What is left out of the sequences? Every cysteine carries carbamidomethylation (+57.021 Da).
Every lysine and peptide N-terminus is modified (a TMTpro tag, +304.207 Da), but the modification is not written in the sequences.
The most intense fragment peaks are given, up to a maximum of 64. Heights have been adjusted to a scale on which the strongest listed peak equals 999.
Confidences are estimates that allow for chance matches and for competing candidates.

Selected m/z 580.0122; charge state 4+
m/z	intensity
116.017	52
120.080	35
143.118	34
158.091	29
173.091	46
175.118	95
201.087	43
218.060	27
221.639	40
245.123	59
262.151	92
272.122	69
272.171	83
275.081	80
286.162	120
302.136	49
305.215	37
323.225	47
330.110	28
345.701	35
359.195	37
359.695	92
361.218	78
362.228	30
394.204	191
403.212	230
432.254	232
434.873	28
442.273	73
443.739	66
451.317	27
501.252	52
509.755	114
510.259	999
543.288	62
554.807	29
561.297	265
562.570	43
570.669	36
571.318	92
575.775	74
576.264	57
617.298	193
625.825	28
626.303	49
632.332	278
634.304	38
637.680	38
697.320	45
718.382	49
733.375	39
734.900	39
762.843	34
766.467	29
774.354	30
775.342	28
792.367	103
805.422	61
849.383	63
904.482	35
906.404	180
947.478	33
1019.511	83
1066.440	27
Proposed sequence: HEFSVDMTCGGCAEAVSR 99%
Mods: only the fixed ones | Formula: C88[13C]7H150N26[15N]2O33S3 | Precursor error: -2.6 ppm | Bonds covered: 17 of 17 | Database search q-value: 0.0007 | From protein: Copper transport protein ATOX1 (ATOX1, O00244) | Protein positions: 4-21 | Organism: Homo sapiens
Fragment annotation:
175.12 y1
262.15 y2
361.22 y3
432.25 y4
561.30 y5
632.33 y6
792.37 y7
849.38 y8
906.40 y9
1066.44 y10
442.27 b1
221.64 b1²⁺
571.32 b2
286.16 b2²⁺
718.38 b3
359.70 b3²⁺
805.42 b4
403.21 b4²⁺
904.48 b5
1019.51 b6
510.26 b6²⁺
575.78 b7²⁺
626.30 b8²⁺
158.09 y1-NH3
245.12 y2-NH3
543.29 y5-H2O
774.35 y7-H2O
775.34 y7-NH3
394.20 b4-H2O²⁺
443.74 b5-H2O²⁺
501.25 b6-H2O²⁺
617.30 b8-H2O²⁺
697.32 b9-H2O²⁺
173.09 internal-AE-CO
201.09 internal-AE
218.06 internal-CG
272.12 internal-AEA
275.08 internal-CGG
302.14 internal-SVD
120.08 F immonium
305.22 tag ion

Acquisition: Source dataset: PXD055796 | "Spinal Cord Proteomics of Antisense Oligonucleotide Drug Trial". Sample organism: Homo sapiens. Sample details: run type: fraction series; material: spinal cord tissue; extract: high-pH reversed-phase peptide fraction; fraction: 54. Protease: trypsin. Fragmentation: HCD; instrument: Orbitrap Astral.